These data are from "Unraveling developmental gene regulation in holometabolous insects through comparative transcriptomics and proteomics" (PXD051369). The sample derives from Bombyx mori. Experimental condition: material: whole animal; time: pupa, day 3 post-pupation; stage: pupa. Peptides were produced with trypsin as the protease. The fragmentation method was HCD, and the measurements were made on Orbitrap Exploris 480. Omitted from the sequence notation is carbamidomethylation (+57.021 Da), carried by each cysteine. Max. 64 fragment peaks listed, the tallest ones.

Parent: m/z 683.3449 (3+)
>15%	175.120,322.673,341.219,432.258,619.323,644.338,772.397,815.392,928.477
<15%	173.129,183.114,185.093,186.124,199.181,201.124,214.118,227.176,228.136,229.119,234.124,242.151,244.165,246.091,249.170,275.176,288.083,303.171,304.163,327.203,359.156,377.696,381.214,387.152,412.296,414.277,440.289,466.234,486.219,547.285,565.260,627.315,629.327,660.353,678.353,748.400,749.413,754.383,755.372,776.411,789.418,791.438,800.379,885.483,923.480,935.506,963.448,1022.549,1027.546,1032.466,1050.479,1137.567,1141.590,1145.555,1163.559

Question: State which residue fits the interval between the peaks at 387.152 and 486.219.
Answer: The residue mass of valine (V) is 99.068, which matches the gap of 99.067.

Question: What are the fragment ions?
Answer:
y6	644.338
y4	432.258
y7	772.397
y1	175.120
y6++	322.673
b10-H2O	1032.466
y7-NH3	755.372
SL internal	201.124
LL-CO internal	199.181
y5	547.285
b10	1050.479
b11	1163.559
y8	885.483
b3	288.083
y7-H2O++	377.696
b4	387.152
LL internal	227.176
LQ internal	242.151
KG internal	186.124
b8	800.379
b9	963.448
b11-H2O	1145.555
SL-CO internal	173.129
b5	486.219
y6-NH3	627.315
a4	359.156
SL-H2O internal	183.114
y7-H2O	754.383

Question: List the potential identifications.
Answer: DGDVVKGEYSLLQPDGSIR
Estimated probability: 90%

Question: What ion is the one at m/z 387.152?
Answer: That peak, m/z 387.152, is b4: the first 4 residues (DGDV), charge 1+.